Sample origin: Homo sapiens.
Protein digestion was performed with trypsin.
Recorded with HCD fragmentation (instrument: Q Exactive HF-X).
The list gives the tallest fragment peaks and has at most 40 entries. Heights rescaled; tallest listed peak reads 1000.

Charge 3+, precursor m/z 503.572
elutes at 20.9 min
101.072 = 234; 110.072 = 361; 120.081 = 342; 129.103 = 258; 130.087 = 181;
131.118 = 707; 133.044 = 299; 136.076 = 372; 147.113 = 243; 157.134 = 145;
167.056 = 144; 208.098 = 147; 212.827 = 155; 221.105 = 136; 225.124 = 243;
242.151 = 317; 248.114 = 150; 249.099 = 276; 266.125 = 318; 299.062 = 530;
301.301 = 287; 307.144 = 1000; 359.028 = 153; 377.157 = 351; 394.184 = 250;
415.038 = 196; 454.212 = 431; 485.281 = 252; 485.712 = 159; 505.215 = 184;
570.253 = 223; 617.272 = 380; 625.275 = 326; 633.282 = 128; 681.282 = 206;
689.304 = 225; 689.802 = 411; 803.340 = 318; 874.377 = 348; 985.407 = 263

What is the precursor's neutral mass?
1507.694 Da, the result of (m/z minus 1.00728) times 3.

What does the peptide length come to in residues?
12 residues in total.

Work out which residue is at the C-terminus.
Lysine (K).

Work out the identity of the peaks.
| m/z | ion |
|---|---|
| 147.113 | y1+ |
| 307.144 | y2+ |
| 454.212 | y3+ |
| 617.272 | y4+ |
| 803.340 | y6+ |
| 874.377 | y7+ |
| 570.253 | y9++ |
| 242.151 | b2+ |
| 129.103 | y1-H2O+ |
| 130.087 | y1-NH3+ |
| 985.407 | y8-NH3+ |
| 625.275 | y10-H2O++ |
| 689.304 | y11-H2O++ |
| 689.802 | y11-NH3++ |
| 225.124 | b2-NH3+ |
| 266.125 | int(QH) |
| 394.184 | int(QQH) |
| 101.072 | Imm-Q |
| 110.072 | Imm-H |
| 120.081 | Imm-F |
| 133.044 | Imm-C(cam) |
| 136.076 | Imm-Y |

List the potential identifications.
LQQHQAGEYFC(+57.02)K (prob. 0.99)

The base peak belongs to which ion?
Identity of m/z 307.144: y2+ - the last 2 residues (CK), charge 1+.